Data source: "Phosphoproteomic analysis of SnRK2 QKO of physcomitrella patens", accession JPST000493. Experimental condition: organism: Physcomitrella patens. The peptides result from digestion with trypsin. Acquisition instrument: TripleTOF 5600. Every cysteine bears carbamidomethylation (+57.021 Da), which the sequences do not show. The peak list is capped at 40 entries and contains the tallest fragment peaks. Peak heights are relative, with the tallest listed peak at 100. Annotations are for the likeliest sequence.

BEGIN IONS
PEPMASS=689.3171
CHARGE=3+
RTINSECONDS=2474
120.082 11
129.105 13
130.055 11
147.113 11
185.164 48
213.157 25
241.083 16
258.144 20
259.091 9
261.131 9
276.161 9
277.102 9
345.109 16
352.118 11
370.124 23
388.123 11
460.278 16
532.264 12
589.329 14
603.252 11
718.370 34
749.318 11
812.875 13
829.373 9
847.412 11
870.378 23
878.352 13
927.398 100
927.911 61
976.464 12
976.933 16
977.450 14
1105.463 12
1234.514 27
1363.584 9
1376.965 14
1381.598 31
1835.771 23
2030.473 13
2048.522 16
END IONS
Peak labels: y1 at 147.113, y4 at 460.278, y5 at 589.329, y6 at 718.370, y7 at 847.412, y8 at 976.464, y10 at 1234.514, y11 at 1381.598, y13^2 at 812.875, y14^2 at 870.378, y15^2 at 927.398, y16^2 at 976.933, b2 at 213.157, y2-H2O at 258.144, y11-H2O at 1363.584, y15-H2O at 1835.771, a2 at 185.164, int. EE-H2O at 241.083, int. EE at 259.091, immonium F at 120.082
Match: LVNDDKFEEEEEEALEK
P(correct): 0.99
Formula: C88H136N20O37 | Matched intensity: 61% | Bonds covered: 12 of 16 | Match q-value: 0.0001 | Observed mass: 2064.929 Da